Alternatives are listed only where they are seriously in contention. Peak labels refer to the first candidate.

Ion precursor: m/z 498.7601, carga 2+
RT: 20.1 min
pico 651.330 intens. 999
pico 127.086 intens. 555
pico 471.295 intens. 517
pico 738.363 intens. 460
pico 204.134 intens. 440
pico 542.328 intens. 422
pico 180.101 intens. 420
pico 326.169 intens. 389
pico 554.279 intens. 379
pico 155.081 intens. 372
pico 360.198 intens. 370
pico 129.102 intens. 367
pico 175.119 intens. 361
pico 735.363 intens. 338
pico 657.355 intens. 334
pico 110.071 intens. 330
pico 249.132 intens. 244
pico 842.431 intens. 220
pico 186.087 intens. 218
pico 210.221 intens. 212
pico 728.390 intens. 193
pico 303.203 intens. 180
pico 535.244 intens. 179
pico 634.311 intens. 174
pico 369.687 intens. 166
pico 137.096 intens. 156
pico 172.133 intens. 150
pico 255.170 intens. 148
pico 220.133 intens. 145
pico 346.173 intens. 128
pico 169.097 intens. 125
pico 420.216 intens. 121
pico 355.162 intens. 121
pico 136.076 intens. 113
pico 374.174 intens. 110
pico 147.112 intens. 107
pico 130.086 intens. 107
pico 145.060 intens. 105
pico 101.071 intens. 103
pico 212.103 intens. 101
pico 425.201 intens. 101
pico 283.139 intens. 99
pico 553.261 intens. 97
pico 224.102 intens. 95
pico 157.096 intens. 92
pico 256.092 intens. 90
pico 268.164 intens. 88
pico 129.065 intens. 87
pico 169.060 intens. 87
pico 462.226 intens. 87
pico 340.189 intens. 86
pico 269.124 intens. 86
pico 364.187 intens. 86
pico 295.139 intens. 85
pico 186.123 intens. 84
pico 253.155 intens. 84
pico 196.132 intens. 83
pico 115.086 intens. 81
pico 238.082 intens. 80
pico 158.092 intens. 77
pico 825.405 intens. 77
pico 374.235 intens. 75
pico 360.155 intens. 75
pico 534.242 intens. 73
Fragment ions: 127.086 (a2) | 471.295 (y5) | 204.134 (y2) | 542.328 (y6) | 155.081 (b2) | 129.102 (y1-H2O) | 657.355 (y7) | 842.431 (y9) | 728.390 (y8) | 303.203 (y3) | 355.162 (ADAP internal) | 147.112 (y1) | 130.086 (y1-NH3) | 283.139 (PNA internal) | 268.164 (PAV internal) | 269.124 (b3) | 186.123 (y2-H2O) | 825.405 (y9-NH3) | 374.235 (y4)
Rank 1: GPNADAPAVGK
Est. probability: 99%
Close rivals: nothing close
Formula: C42H69N13O15
Calculated mass: 995.5036 Da
Backbone bonds with an ion: 9 of 10
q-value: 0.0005
Precursor neutral mass: 995.506 Da
Order not shown by the fragments: G1-P2

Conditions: Enzyme used for proteolysis: trypsin. The peptides were measured on Q Exactive HF-X.